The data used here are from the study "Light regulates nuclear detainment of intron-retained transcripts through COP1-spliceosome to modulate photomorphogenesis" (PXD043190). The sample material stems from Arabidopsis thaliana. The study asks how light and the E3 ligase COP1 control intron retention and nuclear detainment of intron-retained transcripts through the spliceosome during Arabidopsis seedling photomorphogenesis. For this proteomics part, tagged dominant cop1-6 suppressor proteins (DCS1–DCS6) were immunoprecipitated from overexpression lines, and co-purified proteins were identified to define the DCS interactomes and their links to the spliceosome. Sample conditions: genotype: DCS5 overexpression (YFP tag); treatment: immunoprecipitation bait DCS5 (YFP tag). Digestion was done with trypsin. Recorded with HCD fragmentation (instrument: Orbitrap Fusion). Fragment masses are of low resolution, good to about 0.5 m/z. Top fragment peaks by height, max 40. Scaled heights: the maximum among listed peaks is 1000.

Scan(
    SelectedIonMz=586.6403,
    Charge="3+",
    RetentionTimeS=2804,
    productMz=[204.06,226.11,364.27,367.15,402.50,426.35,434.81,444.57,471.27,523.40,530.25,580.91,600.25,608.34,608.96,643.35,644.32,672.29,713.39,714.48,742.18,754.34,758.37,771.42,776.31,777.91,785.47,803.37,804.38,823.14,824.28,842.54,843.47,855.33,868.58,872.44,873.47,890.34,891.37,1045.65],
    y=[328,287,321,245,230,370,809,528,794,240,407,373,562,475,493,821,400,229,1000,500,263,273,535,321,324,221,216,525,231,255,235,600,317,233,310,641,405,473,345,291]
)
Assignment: RKEEEMIELEGPLGK
Probability correct: 99%
Other contenders: none in contention
PTMs: none
Elemental formula: C75H128N20O26S
Calculated monoisotopic mass: 1756.9029 Da
Precursor error: -2.2 ppm
Bonds covered: 8 of 14
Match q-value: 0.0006
Observed mass: 1756.899 Da
Residues the ladder does not order: R1-E4, G11-L13, G14-K15
Fragment assignments: 204.06 is y2+, 402.50 is b6++, 471.27 is y5+, 523.40 is b8++, 580.91 is precursor-H2O+++, 600.25 is y6+, 608.34 is y11++, 672.29 is b5+, 713.39 is y7+, 714.48 is y7+ isotope, 777.91 is b13++, 803.37 is b6+, 804.38 is b6+ isotope, 842.54 is y8+, 843.47 is y8+ isotope, 1045.65 is b8+